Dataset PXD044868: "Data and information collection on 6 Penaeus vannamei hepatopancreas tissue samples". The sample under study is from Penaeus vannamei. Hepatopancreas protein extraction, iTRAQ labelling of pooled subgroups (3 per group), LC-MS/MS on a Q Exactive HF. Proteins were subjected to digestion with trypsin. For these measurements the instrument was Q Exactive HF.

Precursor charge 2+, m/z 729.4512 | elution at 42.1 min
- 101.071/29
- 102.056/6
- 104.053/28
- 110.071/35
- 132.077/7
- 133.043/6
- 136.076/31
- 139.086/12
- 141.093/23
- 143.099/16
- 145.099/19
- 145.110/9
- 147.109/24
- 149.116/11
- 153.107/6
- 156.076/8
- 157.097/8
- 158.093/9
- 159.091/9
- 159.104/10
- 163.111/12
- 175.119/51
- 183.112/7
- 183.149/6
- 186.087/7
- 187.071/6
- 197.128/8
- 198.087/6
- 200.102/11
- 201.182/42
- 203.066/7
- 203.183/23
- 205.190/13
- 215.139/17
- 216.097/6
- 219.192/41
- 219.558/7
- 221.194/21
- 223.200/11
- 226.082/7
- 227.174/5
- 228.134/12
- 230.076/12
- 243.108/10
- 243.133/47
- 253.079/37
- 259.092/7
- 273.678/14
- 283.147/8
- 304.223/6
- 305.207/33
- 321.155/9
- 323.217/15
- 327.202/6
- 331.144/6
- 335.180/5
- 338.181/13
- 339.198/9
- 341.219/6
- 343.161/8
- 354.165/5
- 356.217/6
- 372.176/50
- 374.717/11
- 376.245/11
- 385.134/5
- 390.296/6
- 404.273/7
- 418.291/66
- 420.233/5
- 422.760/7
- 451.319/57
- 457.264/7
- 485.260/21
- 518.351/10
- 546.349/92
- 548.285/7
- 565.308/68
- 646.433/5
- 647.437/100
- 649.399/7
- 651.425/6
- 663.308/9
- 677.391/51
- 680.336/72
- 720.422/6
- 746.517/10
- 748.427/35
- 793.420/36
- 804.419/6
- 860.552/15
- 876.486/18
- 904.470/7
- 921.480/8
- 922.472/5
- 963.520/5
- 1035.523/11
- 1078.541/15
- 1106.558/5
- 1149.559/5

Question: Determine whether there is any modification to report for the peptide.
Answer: Yes. On the peptide: an iTRAQ 8-plex tag on K10.

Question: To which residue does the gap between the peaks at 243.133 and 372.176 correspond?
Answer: The step is 129.043; glutamate (E) has residue mass 129.043 and matches it.

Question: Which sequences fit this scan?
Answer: IEELINVPVK(itraq8)
Match confidence: 99%

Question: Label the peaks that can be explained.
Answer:
y1	451.32
y3	647.44
y4	746.52
y5	860.55
b2	243.13
b3	372.18
b4	485.26
b3-H2O	354.17
a2	215.14
a4	457.26
Imm-E	102.06

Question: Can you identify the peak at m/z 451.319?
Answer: You are looking at y1 at m/z 451.319, which corresponds to the last residue (K), charge 1+.

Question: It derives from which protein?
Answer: Adenylosuccinate synthetase (C7M84_015751, A0A423SPS9), residues 345 to 354.

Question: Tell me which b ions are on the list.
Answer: b2, b3 and b4.

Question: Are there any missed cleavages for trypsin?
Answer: No, none.